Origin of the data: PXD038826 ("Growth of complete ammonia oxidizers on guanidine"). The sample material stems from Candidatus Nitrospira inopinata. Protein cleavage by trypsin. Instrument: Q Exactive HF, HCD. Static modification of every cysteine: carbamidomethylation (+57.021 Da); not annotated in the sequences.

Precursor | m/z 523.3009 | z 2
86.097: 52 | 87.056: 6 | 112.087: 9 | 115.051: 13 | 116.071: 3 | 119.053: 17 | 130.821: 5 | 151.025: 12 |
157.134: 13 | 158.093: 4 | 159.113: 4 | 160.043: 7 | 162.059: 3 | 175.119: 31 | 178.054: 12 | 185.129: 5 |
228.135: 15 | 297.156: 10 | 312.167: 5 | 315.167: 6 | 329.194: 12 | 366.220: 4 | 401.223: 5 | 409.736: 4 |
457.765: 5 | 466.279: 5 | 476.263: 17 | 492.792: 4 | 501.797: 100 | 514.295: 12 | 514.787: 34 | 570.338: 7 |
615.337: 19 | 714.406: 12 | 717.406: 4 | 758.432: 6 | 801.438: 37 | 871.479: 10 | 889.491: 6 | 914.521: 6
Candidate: [+43.0058]-ALSVRFPGR 90%
Formula: C46H76N16O12; Share of listed intensity explained: 63%; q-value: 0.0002; Measured neutral mass: 1044.587 Da; Order not fixed by the main ion series: V4-R5, P7-G8
Ion assignments: imm L/I at 86.097, y7-NH3 at 801.438, p-NH3++ at 514.787, y1 at 175.119, y5-NH3 at 615.337, y4 at 476.263, b2 at 228.135, b1 at 115.051, y6-NH3 at 714.406, y3 at 329.194, p-H2O++ at 514.295, b8 at 871.479, b3-H2O at 297.156, imm R-NH3 at 112.087, b5 at 570.338, y8-NH3 at 914.521, b3 at 315.167, a1 at 87.056, y3-NH3 at 312.167, y8-NH3++ at 457.765, y8++ at 466.279, y7-NH3++ at 401.223, y7++ at 409.736, y6++ at 366.220, b6 at 717.406, y1-NH3 at 158.093